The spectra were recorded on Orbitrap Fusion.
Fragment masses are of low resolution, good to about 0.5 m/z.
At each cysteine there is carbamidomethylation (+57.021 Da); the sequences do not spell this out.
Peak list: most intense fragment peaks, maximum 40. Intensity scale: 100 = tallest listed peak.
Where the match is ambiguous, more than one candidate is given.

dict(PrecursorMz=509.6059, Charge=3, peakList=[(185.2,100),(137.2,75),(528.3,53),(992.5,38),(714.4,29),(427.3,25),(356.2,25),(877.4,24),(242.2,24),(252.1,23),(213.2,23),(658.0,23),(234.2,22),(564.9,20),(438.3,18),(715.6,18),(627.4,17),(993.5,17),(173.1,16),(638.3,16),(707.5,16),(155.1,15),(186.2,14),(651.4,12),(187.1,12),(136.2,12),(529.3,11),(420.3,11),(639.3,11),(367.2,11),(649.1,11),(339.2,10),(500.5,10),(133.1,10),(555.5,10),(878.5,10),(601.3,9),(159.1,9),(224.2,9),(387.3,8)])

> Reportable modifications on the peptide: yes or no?
Yes, the peptide carries a heavy SILAC label on K5 and a heavy SILAC label on K14.

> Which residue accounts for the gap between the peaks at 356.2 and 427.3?
It works out to 71.1, which fits alanine (A) (residue mass 71.0).

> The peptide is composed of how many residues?
Its length is 14 residues.

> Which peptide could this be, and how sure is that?
IVADK[Label:13C(6)15N(2)]DYSVTANSK[Label:13C(6)15N(2)]
Conf.: 0.99
Not ruled out: none close

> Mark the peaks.
Y immonium = 136.2, y1-H2O = 137.2, y1 = 155.1, a2 = 185.2, b2 = 213.2, y2-H2O = 224.2, y2 = 242.2, y3-NH3 = 339.2, y3 = 356.2, y4 = 427.3, b9(2+) = 500.5, y5 = 528.3, y5 iso1 = 529.3, y10(2+) = 564.9, y6 = 627.4, y12(2+) = 658.0, y13(2+) = 707.5, y7 = 714.4, y7 iso1 = 715.6, y8 = 877.4, y8 iso1 = 878.5, y9 = 992.5, y9 iso1 = 993.5

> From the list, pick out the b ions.
b2 and b9.